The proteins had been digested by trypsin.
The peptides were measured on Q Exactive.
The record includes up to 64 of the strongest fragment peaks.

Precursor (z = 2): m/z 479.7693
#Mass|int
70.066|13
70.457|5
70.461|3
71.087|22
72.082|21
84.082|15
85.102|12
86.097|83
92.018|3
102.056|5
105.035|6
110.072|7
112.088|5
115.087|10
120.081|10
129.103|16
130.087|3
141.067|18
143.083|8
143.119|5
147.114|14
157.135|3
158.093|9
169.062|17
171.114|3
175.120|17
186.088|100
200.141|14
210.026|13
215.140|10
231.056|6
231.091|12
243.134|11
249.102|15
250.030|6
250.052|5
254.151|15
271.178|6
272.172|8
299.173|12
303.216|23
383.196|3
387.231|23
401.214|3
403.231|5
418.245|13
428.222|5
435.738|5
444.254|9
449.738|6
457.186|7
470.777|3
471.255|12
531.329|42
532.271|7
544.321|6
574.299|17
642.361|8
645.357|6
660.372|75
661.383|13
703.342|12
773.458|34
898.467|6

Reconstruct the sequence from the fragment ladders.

For the precursor at m/z 479.7693 in charge state 2+, the neutral mass is 957.524 Da.

y fragments, read from the C-terminus, starting with one water and one proton (19.018):
y1 147.114: +128.096 = K
y2 303.216: +156.102 = R
y3 418.245: +115.029 = D
y4 531.329: +113.084 = L/I
y5 660.372: +129.043 = E
y6 773.458: +113.086 = L/I
From the final y ion to the full peptide (MH+): 185.07 = a gap, perhaps A + N, or G + Q

Start at 1.007 (a proton) and follow the b series from the N-terminus:
b2 186.088: +185.081 = a gap, perhaps A + N, or G + Q
b3 299.173: +113.085 = L/I

These steps get as far as (185.081 Da)LELDRK, leaving the gaps open. I and L are not distinguished.

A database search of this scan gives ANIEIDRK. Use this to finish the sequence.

The gap of 185.081 is AN, calculated 185.080.
Calculated mass 957.524 Da; observed 957.524 Da.

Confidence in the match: almost certain, 99%
Peak identities: 147.114 [y1], 303.216 [y2], 418.245 [y3], 531.329 [y4], 660.372 [y5], 773.458 [y6], 387.231 [y6²⁺], 444.254 [y7²⁺], 186.088 [b2], 299.173 [b3], 129.103 [y1-H2O], 130.087 [y1-NH3], 401.214 [y3-NH3], 642.361 [y5-H2O], 435.738 [y7-NH3²⁺], 169.062 [b2-NH3], 158.093 [a2], 271.178 [a3], 471.255 [parent-NH3²⁺], 215.140 [int IE-CO], 243.134 [int IE], 84.082 [imm. K-NH3], 86.097 [imm. L/I], 102.056 [imm. E], 112.088 [imm. R-NH3]